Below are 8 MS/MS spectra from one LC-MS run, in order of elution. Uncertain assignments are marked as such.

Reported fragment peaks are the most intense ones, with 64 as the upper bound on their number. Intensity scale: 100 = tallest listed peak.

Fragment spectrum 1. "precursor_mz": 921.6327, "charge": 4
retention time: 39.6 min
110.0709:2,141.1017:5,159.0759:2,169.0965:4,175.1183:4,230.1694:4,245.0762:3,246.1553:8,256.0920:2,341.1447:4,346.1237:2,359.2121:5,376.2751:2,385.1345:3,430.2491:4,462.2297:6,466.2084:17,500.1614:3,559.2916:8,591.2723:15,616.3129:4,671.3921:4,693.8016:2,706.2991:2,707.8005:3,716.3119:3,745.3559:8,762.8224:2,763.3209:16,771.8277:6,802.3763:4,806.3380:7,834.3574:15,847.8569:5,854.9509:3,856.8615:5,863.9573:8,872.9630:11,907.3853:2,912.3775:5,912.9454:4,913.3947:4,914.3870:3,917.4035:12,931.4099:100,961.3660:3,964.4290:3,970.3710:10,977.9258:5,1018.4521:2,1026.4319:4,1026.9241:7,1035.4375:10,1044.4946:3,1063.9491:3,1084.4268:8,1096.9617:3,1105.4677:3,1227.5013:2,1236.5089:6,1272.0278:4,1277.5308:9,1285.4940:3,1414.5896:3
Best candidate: (tmt)-EAEGEGN(deam)T(ph)GSDHQSTELDGTQDAIPAGDESEAR - highly likely
Marked peaks: 175.1183 y_1, 246.1553 y_2, 462.2297 y_4, 591.2723 y_5, 706.2991 y_6, 763.3209 y_7, 834.3574 y_8, 931.4099 y_9, 466.2084 y_9^2+, 1044.4946 y_10, 359.2121 b_1, 430.2491 b_2, 559.2916 b_3, 616.3129 b_4, 745.3559 b_5, 802.3763 b_6, 917.4035 b_7, 970.3710 b_16^2+, 1084.4268 b_18^2+, 1227.5013 b_21^2+, 913.3947 y_9-18, 914.3870 y_9-17, 762.8224 b_13-98^2+, 806.3380 b_14-98^2+, 856.8615 b_15-98^2+, 961.3660 b_16-18^2+, 977.9258 b_17-98^2+, 1035.4375 b_18-98^2+, 1063.9491 b_19-98^2+, 141.1017 internal-PA-28, 159.0759 internal-GT, 169.0965 internal-PA, 245.0762 internal-DE, 341.1447 internal-PAGD, 346.1237 internal-ESE, 110.0709 H immonium, 230.1694 tag ion

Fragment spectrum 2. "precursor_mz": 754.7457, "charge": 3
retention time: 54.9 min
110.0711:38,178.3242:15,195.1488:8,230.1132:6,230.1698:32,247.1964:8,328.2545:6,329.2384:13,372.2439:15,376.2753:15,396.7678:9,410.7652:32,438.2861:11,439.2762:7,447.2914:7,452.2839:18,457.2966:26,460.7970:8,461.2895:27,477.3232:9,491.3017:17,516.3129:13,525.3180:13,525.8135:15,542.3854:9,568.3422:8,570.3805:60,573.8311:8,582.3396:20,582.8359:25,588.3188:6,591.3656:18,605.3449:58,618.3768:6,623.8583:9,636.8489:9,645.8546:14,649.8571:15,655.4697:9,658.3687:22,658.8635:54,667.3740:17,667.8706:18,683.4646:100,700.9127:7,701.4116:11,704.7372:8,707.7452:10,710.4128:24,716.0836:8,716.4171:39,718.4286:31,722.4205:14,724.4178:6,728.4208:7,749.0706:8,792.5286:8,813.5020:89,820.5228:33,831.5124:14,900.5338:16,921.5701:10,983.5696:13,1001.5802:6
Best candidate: (tmt)-VQLLHS(ph)QN(deam)TSLINQK(tmt) - less likely; or (tmt)-VQLLHSQNTS(ph)LINQK(tmt) with an M+1 precursor - less likely; or (tmt)-VQLLHS(ph)QNTSLINQK(tmt) with an M+1 precursor - less likely; or (tmt)-VQLLHS(ph)Q(deam)NTSLINQK(tmt) - less likely
Marked peaks (best match): 376.2753 y_1, 618.3768 y_3, 329.2384 b_1, 457.2966 b_2, 570.3805 b_3, 683.4646 b_4, 820.5228 b_5, 410.7652 b_5^2+, 542.3854 a_3, 655.4697 a_4, 792.5286 a_5, 749.0706 p-17^3+, 110.0711 H immonium, 230.1698 tag ion

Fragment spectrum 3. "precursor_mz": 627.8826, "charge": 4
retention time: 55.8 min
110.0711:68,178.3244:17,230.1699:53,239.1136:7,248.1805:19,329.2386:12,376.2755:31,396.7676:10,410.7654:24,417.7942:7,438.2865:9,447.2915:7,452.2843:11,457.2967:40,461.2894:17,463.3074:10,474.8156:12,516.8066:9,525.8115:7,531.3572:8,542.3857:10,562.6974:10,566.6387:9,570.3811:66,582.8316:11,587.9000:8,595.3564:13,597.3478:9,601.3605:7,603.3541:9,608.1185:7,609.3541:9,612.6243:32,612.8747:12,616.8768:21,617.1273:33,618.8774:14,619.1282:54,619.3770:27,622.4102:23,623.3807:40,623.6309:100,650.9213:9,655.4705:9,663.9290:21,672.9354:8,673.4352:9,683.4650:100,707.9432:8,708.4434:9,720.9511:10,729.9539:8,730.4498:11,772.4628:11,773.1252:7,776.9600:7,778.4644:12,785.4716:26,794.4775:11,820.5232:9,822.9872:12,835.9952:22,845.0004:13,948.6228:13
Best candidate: (tmt)-VQLLHTQN(-nh3)TSLINTK(tmt)K(tmt) - less likely; or (tmt)-VQLLHTQ(-nh3)NTSLINTK(tmt)K(tmt) - less likely
The fragments leave the site open.
Marked peaks (best match): 376.2755 y_1, 417.7942 y_3^2+, 948.6228 y_4, 474.8156 y_4^2+, 531.3572 y_5^2+, 587.9000 y_6^2+, 730.4498 y_9^2+, 794.4775 y_10^2+, 845.0004 y_11^2+, 609.3541 y_12^3+, 329.2386 b_1, 457.2967 b_2, 570.3811 b_3, 683.4650 b_4, 820.5232 b_5, 410.7654 b_5^2+, 461.2894 b_6^2+, 622.4102 y_7-18^2+, 672.9354 y_8-18^2+, 785.4716 y_10-18^2+, 835.9952 y_11-18^2+, 452.2843 b_6-18^2+, 516.8066 b_7-17^2+, 542.3857 a_3, 655.4705 a_4, 623.3807 p-18^4+, 623.6309 p-17^4+, 239.1136 internal-HT, 110.0711 H immonium, 230.1699 tag ion, 673.4352 y_8-18^2+ iso1

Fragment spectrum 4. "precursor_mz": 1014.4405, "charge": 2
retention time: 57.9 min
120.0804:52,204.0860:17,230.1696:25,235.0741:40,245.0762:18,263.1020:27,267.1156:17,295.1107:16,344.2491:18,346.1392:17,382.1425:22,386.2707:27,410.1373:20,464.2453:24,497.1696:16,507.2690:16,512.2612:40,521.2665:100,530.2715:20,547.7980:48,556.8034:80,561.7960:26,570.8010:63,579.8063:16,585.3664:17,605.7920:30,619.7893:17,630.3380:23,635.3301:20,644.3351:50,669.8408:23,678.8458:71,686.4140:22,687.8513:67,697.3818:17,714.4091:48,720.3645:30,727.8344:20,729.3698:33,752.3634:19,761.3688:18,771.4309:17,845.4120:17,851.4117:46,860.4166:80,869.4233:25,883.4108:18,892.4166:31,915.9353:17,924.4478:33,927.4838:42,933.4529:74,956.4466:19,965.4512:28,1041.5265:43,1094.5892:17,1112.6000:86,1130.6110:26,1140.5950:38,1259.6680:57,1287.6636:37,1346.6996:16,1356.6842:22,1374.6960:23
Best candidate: (tmt)-RAGAEGSS(ph)NVFSM(ox)FDQ - about even; or (tmt)-RAGAEGS(ph)SNVFSM(ox)FDQ - about even
The fragments leave the site open.
Marked peaks (best match): 386.2707 b_1, 585.3664 b_4, 714.4091 b_5, 771.4309 b_6, 619.7893 b_10^2+, 245.0762 y_2-17, 697.3818 b_5-17, 927.4838 b_8-98, 464.2453 b_8-98^2+, 1041.5265 b_9-98, 521.2665 b_9-98^2+, 1140.5950 b_10-98, 570.8010 b_10-98^2+, 1287.6636 b_11-98, 644.3351 b_11-98^2+, 1374.6960 b_12-98, 687.8513 b_12-98^2+, 727.8344 b_12-18^2+, 761.3688 b_13-98^2+, 892.4166 b_15-98^2+, 686.4140 a_5, 965.4512 p-98^2+, 382.1425 internal-FSM(ox), 410.1373 internal-M(ox)FD, 497.1696 internal-SM(ox)FD, 120.0804 F immonium, 230.1696 tag ion

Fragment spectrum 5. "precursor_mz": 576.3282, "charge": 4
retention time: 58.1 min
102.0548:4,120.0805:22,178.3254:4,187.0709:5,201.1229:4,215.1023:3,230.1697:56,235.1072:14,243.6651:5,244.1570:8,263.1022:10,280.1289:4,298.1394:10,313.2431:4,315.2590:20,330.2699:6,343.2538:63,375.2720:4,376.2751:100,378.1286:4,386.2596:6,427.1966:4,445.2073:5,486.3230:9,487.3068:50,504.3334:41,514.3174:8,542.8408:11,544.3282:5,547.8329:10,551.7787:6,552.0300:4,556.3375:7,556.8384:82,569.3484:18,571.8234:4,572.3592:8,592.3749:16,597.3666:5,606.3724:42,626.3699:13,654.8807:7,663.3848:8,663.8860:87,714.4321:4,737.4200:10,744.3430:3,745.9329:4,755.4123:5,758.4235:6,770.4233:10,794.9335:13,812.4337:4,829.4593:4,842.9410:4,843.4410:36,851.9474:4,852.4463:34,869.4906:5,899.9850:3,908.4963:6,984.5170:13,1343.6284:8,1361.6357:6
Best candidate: unidentified

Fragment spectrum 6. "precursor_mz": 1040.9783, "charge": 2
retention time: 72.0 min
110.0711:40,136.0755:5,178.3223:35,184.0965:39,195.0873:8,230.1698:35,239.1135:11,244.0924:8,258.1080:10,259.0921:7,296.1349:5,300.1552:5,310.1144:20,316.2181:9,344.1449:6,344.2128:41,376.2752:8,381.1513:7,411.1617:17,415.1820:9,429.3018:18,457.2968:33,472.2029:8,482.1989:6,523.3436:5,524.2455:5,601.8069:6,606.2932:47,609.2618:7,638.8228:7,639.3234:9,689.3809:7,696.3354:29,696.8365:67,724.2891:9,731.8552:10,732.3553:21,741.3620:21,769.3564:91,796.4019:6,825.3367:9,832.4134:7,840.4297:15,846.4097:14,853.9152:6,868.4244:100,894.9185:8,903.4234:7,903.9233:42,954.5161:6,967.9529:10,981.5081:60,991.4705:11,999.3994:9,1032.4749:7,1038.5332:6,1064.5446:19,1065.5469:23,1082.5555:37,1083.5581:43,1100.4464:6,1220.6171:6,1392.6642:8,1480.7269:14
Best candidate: (tmt)-NIC(mmts)YVITHGDAK(succ)DQE - highly likely
Marked peaks: 999.3994 y_8, 1100.4464 y_9, 344.2128 b_1, 457.2968 b_2, 606.2932 b_3, 769.3564 b_4, 868.4244 b_5, 981.5081 b_6, 1082.5555 b_7, 638.8228 b_9^2+, 696.3354 b_10^2+, 731.8552 b_11^2+, 903.4234 b_13^2+, 258.1080 y_2-18, 259.0921 y_2-17, 1064.5446 b_7-18, 316.2181 a_1, 429.3018 a_2, 741.3620 a_4, 840.4297 a_5, 195.0873 internal-HG, 239.1135 internal-TH, 244.0924 internal-DQ, 296.1349 internal-THG, 300.1552 internal-AK(succ), 310.1144 internal-HGD, 344.1449 internal-K(succ)D, 381.1513 internal-HGDA, 411.1617 internal-THGD, 415.1820 internal-DAK(succ), 472.2029 internal-K(succ)DQ, 110.0711 H immonium, 136.0755 Y immonium, 230.1698 tag ion, 639.3234 b_9^2+ iso1, 1065.5469 b_7-18 iso1, 1083.5581 b_7 iso1

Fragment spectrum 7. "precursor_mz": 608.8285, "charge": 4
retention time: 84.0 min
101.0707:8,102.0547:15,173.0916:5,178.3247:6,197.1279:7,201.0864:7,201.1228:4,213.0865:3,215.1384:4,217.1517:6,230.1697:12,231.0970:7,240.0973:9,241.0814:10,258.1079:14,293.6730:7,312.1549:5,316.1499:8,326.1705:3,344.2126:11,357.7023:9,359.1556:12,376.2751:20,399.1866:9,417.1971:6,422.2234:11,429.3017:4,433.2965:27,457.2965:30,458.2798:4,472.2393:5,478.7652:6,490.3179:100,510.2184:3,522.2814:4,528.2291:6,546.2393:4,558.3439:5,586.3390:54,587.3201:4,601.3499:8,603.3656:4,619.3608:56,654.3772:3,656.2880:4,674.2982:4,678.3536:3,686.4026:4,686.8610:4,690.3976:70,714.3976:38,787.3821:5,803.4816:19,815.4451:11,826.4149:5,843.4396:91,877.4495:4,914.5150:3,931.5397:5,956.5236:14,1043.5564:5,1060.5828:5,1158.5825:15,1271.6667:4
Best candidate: (tmt)-NLQ(deam)QEISDLTEQIAEGGK(tmt) - almost certain
Marked peaks: 376.2751 y_1, 433.2965 y_2, 217.1517 y_2^2+, 490.3179 y_3, 619.3608 y_4, 690.3976 y_5, 803.4816 y_6, 931.5397 y_7, 1060.5828 y_8, 344.2126 b_1, 457.2965 b_2, 586.3390 b_3, 714.3976 b_4, 843.4396 b_5, 956.5236 b_6, 1043.5564 b_7, 1158.5825 b_8, 1271.6667 b_9, 601.3499 y_4-18, 914.5150 y_7-17, 522.2814 y_8-17^2+, 686.8610 y_11-17^2+, 826.4149 b_5-17, 429.3017 a_2, 558.3439 a_3, 686.4026 a_4, 815.4451 a_5, 173.0916 internal-AE-28, 197.1279 internal-LT-18, 201.0864 internal-AE, 201.1228 internal-IS, 213.0865 internal-TE-18, 215.1384 internal-LT, 231.0970 internal-TE, 258.1079 internal-Q(deam)Q, 316.1499 internal-ISD, 359.1556 internal-TEQ, 417.1971 internal-SDLT, 472.2393 internal-LTEQ, 101.0707 Q immonium, 102.0547 E immonium, 230.1697 tag ion

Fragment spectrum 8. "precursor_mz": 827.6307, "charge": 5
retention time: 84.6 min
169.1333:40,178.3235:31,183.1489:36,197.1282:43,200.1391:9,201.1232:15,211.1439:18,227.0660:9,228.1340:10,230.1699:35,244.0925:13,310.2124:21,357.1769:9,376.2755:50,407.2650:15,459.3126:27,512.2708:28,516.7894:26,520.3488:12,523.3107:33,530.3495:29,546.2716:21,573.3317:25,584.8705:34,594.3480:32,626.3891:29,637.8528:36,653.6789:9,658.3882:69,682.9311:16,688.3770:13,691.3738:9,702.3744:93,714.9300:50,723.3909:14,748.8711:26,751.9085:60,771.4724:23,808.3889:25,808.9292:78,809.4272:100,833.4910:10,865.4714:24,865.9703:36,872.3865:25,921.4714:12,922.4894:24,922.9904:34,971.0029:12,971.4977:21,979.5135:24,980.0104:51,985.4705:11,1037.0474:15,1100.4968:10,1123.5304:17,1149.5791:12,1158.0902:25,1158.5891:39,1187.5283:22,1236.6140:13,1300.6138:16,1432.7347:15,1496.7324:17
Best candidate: (tmt)-SNDK(tmt)ELEEVNLNN(deam)IQDIPIPVLSDLC(mmts)EAM(ox)K(tmt) - about even; or (tmt)-SNDK(tmt)ELEEVNLNNIQ(deam)DIPIPVLSDLC(mmts)EAM(ox)K(tmt) - less likely; or (tmt)-SNDK(tmt)ELEEVNLN(deam)NIQDIPIPVLSDLC(mmts)EAM(ox)K(tmt) - less likely; or (tmt)-SNDK(tmt)ELEEVNLNNIQDIPIPVLSDLC(mmts)EAM(ox)K(tmt) with an M+1 precursor - less likely
Marked peaks (best match): 376.2755 y_1, 523.3107 y_2, 594.3480 y_3, 723.3909 y_4, 872.3865 y_5, 985.4705 y_6, 1100.4968 y_7, 1187.5283 y_8, 1300.6138 y_9, 1496.7324 y_11, 748.8711 y_11^2+, 546.2716 b_3, 516.7894 b_5^2+, 573.3317 b_6^2+, 637.8528 b_7^2+, 702.3744 b_8^2+, 751.9085 b_9^2+, 808.9292 b_10^2+, 865.4714 b_11^2+, 922.4894 b_12^2+, 980.0104 b_13^2+, 1158.0902 b_16^2+, 459.3126 y_2-64, 530.3495 y_3-64, 808.3889 y_5-64, 921.4714 y_6-64, 1123.5304 y_8-64, 1236.6140 y_9-64, 1432.7347 y_11-64, 971.0029 b_13-18^2+, 971.4977 b_13-17^2+, 1149.5791 b_16-17^2+, 169.1333 internal-PV-28, 183.1489 internal-IP-28, 197.1282 internal-PV, 200.1391 internal-NL-28, 201.1232 internal-LS, 211.1439 internal-IP, 228.1340 internal-NL, 244.0925 internal-QD, 310.2124 internal-IPV, 357.1769 internal-N(deam)IQ, 407.2650 internal-PIPV, 512.2708 internal-PVLSD, 520.3488 internal-PIPVL, 230.1699 tag ion, 809.4272 b_10^2+ iso1, 865.9703 b_11^2+ iso1, 922.9904 b_12^2+ iso1, 1158.5891 b_16^2+ iso1

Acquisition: The sample was obtained from Mus musculus. Conditions of this sample: strain: C57BL/6J; material: quadriceps muscle; extract: TiO2 phosphopeptide enrichment (acetyl-lysine flow-through); sex: female; mixed groups: young, aged, aged + Corylin, pooled reference. Enzymatic digestion was performed using trypsin. The instrument used was Orbitrap Fusion Lumos.